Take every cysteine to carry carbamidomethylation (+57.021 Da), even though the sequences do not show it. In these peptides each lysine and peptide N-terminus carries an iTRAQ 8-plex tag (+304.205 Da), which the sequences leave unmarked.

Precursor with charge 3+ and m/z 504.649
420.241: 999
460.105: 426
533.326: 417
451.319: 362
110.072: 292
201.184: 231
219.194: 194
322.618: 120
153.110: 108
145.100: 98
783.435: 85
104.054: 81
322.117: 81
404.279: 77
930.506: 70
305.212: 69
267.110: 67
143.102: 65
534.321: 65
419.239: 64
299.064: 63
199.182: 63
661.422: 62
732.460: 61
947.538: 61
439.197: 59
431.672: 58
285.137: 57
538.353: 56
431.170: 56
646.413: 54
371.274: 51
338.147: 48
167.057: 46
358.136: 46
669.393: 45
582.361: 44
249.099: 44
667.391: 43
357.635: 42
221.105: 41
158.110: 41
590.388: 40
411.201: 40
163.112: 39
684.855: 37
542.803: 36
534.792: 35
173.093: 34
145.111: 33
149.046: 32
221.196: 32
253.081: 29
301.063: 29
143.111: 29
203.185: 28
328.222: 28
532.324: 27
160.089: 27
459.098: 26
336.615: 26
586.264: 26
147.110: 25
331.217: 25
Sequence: ATIAALESK
Certainty: 90%
Modifications: only the fixed ones | Calculated mass: 1510.9180 Da | Bonds covered: 6 of 8 | From protein: Putative myosin heavy chain, non-muscle-like (C7M84_023302, A0A3R7MQU7) | Position in protein: 1343-1351 | Neutral mass: 1510.925 Da | Residues whose order the peaks leave open: A1-I3
Labelled peaks: y1 451.319; whole tag 305.212; b4 661.422; b5 732.460; y2 538.353; y3 667.391; b3 590.388

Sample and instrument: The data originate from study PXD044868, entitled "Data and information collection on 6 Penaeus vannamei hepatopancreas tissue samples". Species: Penaeus vannamei. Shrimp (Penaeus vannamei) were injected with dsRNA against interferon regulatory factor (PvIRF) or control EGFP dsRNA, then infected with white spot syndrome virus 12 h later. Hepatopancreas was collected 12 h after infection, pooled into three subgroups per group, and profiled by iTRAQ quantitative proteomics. Sample conditions: material: hepatopancreas; treatment: white spot syndrome virus infection; time: 12 h post infection. The peptides result from digestion with trypsin. Instrument of acquisition: Q Exactive HF.